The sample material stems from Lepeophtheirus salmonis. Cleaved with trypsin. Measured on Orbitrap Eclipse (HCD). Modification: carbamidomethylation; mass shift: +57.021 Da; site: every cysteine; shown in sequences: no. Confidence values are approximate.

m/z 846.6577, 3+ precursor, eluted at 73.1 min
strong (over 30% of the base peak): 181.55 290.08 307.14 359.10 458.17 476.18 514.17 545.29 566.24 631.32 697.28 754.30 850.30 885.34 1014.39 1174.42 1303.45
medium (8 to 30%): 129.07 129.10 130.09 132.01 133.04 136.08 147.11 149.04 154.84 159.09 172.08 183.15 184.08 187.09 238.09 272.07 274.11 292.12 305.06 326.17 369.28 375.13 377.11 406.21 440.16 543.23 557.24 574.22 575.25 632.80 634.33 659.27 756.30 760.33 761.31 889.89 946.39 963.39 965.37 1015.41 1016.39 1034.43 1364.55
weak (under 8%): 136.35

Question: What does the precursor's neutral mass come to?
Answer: Using (m/z − 1.00728) × 3, the mass is 2536.951 Da.

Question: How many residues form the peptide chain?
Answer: Number of residues: 21.

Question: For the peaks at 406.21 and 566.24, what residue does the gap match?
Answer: Gap of 160.03 observed, consistent with residue mass 160.03 for cysteine (C) with carbamidomethylation.

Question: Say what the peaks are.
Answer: y1+ (147.11); y2+ (307.14); y3+ (406.21); y4+ (566.24); y5+ (697.28); y6+ (754.30); y7+ (885.34); y8+ (1014.39); y9+ (1174.42); y10+ (1303.45); b2+ (290.08); b3+ (377.11); b4+ (476.18); b5+ (575.25); b7+ (850.30); b8+ (963.39); b9+ (1034.43); b12+ (1364.55); y1-H2O+ (129.10); y1-NH3+ (130.09); b2-H2O+ (272.07); b3-H2O+ (359.10); b4-H2O+ (458.17); b5-H2O+ (557.24); internal VCD (375.13); imm(C(cam)) (133.04)

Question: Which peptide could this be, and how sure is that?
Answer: ECSVVCDLANSECEMGMCVCK - very high

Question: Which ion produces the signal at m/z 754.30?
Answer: You are looking at y6+ at m/z 754.30, which corresponds to the last 6 residues (GMCVCK), charge 1+.

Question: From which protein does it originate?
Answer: Female cement gland secreted 5 (A0A649ZUP2), residues 227 to 247; it is shared, with other genes numbering 2.

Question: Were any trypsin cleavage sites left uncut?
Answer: No, none.

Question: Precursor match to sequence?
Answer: theoretical_mz=846.6571; error=+0.8 ppm.